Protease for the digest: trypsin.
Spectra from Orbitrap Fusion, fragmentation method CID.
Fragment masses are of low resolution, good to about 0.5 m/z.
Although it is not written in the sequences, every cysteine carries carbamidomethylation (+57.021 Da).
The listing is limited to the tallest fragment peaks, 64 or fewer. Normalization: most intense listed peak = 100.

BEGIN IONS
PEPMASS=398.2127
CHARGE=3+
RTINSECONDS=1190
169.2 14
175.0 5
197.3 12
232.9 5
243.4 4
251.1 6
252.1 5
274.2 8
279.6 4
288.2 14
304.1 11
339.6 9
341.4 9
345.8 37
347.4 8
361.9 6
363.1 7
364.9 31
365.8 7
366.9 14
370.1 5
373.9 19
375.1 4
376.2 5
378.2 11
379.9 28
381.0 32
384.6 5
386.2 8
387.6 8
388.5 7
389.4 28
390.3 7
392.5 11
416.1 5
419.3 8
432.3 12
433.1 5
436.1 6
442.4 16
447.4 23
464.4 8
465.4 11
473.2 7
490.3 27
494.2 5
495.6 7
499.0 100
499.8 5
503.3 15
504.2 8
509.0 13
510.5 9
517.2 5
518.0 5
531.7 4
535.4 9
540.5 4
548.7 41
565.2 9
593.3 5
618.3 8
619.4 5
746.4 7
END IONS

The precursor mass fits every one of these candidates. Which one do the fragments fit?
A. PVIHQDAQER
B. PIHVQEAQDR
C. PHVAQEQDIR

PVIHQDAQER, candidate A.

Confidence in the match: confident
Annotated peaks: a(2) 169.2, b(2) 197.3, b(5)²⁺ 288.2, y(2) 304.1, b(6)²⁺ 345.8, y(6)-H2O²⁺ 364.9, y(6)²⁺ 373.9, b(7)²⁺ 381.0, precursor-H2O³⁺ 392.5, y(3) 432.3, y(7)²⁺ 442.4, b(4) 447.4, y(8)²⁺ 499.0, y(4) 503.3, y(9)²⁺ 548.7, y(5) 618.3, y(6) 746.4